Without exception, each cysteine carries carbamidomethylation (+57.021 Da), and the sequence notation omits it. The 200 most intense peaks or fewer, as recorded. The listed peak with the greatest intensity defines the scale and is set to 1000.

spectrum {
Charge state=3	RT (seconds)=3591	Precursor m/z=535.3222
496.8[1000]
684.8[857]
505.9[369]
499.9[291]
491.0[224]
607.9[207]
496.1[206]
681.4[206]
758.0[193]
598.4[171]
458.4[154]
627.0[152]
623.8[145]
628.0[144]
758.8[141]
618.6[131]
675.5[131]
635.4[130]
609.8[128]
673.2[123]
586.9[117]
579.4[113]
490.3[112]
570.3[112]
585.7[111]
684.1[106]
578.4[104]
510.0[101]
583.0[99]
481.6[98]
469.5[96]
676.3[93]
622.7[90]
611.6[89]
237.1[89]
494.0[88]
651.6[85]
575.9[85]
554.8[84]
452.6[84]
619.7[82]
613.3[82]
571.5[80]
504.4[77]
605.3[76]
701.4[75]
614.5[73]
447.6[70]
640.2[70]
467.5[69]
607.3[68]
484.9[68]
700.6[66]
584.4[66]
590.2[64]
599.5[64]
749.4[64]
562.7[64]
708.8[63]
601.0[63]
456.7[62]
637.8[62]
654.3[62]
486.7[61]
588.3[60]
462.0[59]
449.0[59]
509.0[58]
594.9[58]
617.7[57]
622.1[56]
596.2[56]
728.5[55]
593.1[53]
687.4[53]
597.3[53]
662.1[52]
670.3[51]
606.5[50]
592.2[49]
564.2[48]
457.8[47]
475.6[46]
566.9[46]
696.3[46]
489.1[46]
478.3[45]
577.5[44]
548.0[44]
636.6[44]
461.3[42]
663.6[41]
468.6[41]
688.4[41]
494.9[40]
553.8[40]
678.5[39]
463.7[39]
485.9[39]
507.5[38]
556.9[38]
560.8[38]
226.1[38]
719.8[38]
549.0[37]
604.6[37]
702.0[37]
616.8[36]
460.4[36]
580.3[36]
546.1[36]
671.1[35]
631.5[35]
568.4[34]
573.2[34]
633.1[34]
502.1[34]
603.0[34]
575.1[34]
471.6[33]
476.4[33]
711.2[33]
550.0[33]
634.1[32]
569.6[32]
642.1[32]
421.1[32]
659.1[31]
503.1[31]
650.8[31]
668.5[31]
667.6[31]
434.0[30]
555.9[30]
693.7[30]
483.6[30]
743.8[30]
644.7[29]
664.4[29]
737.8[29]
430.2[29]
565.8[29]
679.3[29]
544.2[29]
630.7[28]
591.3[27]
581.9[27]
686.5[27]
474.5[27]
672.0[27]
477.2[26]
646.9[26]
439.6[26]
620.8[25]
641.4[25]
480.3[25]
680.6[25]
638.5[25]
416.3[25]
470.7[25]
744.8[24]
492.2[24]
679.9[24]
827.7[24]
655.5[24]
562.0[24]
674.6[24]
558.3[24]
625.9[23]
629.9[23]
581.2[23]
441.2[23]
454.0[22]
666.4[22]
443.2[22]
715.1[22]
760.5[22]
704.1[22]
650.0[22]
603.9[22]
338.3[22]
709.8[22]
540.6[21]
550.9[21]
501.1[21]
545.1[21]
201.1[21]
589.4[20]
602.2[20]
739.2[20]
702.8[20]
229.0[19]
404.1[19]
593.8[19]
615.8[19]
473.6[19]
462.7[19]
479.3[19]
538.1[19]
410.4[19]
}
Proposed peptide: DKKRVTLKEVGLFA [99%]
Chemical formula: C73H126N20O20 | Precursor mass error: -0.6 ppm | Bonds covered: 4 of 13 | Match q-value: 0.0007 | Source protein: Threonine dehydratase, mitochondrial (SPBC1677.03c, O94634) | Species: Schizosaccharomyces pombe | Observed mass: 1602.945 Da
Assigned peaks: 496.8 is y13+++; 505.9 is y5; 510.0 is b4-H2O; 684.8 is b12++; 758.0 is b13++

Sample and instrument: Origin (species): Schizosaccharomyces pombe OY26. Sample conditions: strain: oy26; material: whole cell lysate; extract: in-gel digest with AspN. Protease used: Asp-N. Recorded with CID fragmentation (instrument: LTQ Orbitrap Elite). Fragments were measured at unit resolution, so match them within 0.5 m/z.